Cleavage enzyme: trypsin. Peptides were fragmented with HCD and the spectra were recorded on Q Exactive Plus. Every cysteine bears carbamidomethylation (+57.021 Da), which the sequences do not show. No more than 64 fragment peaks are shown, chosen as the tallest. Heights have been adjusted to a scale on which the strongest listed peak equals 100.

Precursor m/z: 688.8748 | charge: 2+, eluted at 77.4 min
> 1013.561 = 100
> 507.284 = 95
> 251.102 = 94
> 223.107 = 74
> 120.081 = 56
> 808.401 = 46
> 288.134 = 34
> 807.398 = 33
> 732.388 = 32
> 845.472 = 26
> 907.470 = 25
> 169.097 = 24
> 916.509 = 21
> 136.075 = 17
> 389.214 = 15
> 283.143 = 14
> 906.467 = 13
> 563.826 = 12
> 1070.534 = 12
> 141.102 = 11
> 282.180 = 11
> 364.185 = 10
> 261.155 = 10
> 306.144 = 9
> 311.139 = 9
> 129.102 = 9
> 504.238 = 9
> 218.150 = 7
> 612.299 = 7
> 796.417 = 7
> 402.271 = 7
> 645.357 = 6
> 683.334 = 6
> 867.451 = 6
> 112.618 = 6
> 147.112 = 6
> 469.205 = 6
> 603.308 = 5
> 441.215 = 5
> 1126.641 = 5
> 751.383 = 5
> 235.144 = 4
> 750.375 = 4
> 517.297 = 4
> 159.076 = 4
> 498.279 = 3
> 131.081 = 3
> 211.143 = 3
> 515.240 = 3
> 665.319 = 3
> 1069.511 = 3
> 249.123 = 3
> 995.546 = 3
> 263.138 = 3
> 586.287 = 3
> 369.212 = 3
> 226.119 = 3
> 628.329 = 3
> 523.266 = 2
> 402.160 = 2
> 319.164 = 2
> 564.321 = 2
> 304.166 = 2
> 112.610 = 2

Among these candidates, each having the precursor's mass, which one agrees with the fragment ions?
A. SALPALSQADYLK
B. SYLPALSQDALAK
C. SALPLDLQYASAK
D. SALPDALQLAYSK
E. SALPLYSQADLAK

B.

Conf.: near certain
Annotation: y1-H2O at 129.10, imm. Y at 136.08, PA-CO internal at 141.10, y1 at 147.11, PA internal at 169.10, LP internal at 211.14, y2 at 218.15, a2 at 223.11, b2 at 251.10, LPA internal at 282.18, b3 at 364.19, PALS internal at 369.21, SQDA internal at 402.16, y4 at 402.27, y10-H2O++ at 498.28, y10++ at 507.28, y5 at 517.30, y11++ at 563.83, PALSQD internal at 612.30, y6-NH3 at 628.33, b6 at 645.36, b7 at 732.39, y8 at 845.47, y9 at 916.51, y10-H2O at 995.55, y10 at 1013.56, y11 at 1126.64